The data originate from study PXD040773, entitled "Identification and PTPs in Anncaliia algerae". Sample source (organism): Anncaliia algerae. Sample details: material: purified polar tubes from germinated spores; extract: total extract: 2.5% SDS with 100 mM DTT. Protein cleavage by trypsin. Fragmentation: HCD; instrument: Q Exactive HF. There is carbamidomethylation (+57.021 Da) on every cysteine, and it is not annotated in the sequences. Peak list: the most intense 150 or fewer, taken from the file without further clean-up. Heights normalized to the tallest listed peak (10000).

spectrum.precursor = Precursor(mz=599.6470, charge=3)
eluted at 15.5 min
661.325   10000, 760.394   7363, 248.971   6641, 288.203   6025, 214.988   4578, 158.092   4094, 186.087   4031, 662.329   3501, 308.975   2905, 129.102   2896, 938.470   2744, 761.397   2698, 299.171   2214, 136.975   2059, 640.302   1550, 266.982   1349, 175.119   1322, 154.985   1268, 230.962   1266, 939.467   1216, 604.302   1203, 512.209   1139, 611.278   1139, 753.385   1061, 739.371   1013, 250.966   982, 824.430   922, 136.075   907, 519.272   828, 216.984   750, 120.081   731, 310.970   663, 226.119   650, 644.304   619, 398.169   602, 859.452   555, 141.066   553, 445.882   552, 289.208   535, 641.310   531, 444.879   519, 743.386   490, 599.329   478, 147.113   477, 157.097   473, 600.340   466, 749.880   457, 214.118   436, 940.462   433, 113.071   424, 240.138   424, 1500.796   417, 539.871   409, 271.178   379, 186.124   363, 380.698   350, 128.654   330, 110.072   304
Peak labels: 129.10 internal VG-CO | 157.10 internal VG | 158.09 a2+ | 175.12 y1+ | 186.09 b2+ | 186.12 internal NV-CO | 214.12 internal NV | 226.12 internal PQ | 271.18 a3+ | 288.20 y2+ | 289.21 y2+ iso1 | 299.17 b3+ | 380.70 y7++ | 398.17 internal PQGD | 512.21 internal PQGDN | 519.27 b10++ | 604.30 y5+ | 611.28 internal PQGDNV | 644.30 y6-NH3+ | 661.33 y6+ | 662.33 y6+ iso1 | 749.88 y14++ | 760.39 y7+ | 761.40 y7+ iso1 | 824.43 b8+ | 859.45 y8+ | 938.47 b9+ | 939.47 b9+ iso1 | 940.46 b9+ iso2
Rank 1: NAIKPQGDNVVGSNDLR [0.99]
Modifications: none; Chemical formula: C74H125N25O27; Share of listed intensity explained: 63%; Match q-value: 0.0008; Organism: Anncaliia algerae